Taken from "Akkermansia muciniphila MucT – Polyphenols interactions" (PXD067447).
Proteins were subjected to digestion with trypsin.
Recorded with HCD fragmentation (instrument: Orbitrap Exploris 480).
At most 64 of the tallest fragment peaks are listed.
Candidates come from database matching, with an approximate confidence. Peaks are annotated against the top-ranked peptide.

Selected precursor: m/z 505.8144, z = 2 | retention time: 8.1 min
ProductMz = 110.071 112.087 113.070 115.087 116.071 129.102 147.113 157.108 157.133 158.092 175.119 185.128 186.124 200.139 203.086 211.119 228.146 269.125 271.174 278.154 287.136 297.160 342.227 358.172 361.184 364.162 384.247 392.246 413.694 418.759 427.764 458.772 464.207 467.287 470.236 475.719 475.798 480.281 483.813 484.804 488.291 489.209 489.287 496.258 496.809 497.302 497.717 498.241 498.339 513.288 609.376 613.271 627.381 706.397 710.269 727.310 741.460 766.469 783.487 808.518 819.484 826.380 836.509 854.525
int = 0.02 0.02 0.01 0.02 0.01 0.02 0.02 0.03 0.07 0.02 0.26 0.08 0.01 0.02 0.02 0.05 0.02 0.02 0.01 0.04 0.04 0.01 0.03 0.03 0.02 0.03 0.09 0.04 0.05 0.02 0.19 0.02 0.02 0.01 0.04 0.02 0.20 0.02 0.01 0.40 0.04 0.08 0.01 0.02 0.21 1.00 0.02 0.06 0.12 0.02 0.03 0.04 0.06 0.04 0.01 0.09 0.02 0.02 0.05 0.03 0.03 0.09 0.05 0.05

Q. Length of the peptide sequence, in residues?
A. Peptide length = 8 residues.

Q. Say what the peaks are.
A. y1 175.119 | y4 498.339 | y5 627.381 | y6 783.487 | y6^2 392.246 | b2 228.146 | b3 384.247 | b4 513.288 | b7 836.509 | b7^2 418.759 | y1-H2O 157.108 | y1-NH3 158.092 | y2-NH3 271.174 | y5-H2O 609.376 | b2-NH3 211.119 | b4-NH3 496.258 | b5-NH3^2 297.160 | b6-NH3 706.397 | b7-NH3 819.484 | a7 808.518 | prec-H2O^2 496.809 | prec-NH3^2 497.302 | imm R-NH3 112.087

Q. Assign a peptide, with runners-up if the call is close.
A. ARREPIIR (firm, 99%)
Further peaks fit a co-eluting peptide: ALVNDHGER (2+, m/z 505.75): b2 185.128 | y3 361.184 | y4 498.241 | y5 613.271 | y6 727.310 | y7 826.380